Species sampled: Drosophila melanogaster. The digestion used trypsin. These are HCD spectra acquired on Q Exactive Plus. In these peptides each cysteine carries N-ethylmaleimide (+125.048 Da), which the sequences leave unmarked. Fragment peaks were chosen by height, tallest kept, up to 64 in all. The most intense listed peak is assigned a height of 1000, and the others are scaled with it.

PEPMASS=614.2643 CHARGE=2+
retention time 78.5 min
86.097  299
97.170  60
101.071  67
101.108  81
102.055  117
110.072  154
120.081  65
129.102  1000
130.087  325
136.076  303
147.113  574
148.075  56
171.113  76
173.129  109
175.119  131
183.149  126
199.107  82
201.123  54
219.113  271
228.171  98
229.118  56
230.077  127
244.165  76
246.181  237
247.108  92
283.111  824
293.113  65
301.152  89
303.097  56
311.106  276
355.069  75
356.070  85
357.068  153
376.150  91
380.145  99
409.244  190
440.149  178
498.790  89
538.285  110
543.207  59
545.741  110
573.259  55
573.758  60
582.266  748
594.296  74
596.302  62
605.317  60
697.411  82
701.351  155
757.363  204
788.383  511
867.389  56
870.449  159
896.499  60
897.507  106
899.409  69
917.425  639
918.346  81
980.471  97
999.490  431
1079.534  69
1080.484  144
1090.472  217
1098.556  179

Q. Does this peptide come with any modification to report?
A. Yes. Mods: oxidation on M1.

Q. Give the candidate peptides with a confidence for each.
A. M[+15.9949]YESYEYVK (prob. 0.99)

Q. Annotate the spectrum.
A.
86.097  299 unassigned
97.170  60 unassigned
101.071  67 unassigned
101.108  81 immonium K
102.055  117 immonium E
110.072  154 unassigned
120.081  65 unassigned
129.102  1000 y1-H2O
130.087  325 y1-NH3
136.076  303 immonium Y
147.113  574 y1
148.075  56 unassigned
171.113  76 unassigned
173.129  109 unassigned
175.119  131 unassigned
183.149  126 unassigned
199.107  82 unassigned
201.123  54 unassigned
219.113  271 unassigned
228.171  98 unassigned
229.118  56 unassigned
230.077  127 unassigned
244.165  76 unassigned
246.181  237 y2
247.108  92 b2-CH4SO
283.111  824 a2
293.113  65 unassigned
301.152  89 unassigned
303.097  56 unassigned
311.106  276 b2
355.069  75 unassigned
356.070  85 unassigned
357.068  153 unassigned
376.150  91 b3-CH4SO
380.145  99 internal YES
409.244  190 y3
440.149  178 b3
498.790  89 unassigned
538.285  110 y4
543.207  59 internal YESY
545.741  110 unassigned
573.259  55 unassigned
573.758  60 unassigned
582.266  748 p-CH4SO++
594.296  74 unassigned
596.302  62 unassigned
605.317  60 unassigned
697.411  82 unassigned
701.351  155 y5
757.363  204 unassigned
788.383  511 y6
867.389  56 unassigned
870.449  159 unassigned
896.499  60 unassigned
897.507  106 unassigned
899.409  69 y7-H2O
917.425  639 y7
918.346  81 b7-CH4SO
980.471  97 unassigned
999.490  431 unassigned
1079.534  69 unassigned
1080.484  144 y8
1090.472  217 unassigned
1098.556  179 unassigned
Probable co-eluting peptide: KVEIYNYAAR [z=2] - 175.119 = y1; 228.171 = b2; 594.296 = y5; 757.363 = y6; 870.449 = y7; 999.490 = y8; 1098.556 = y9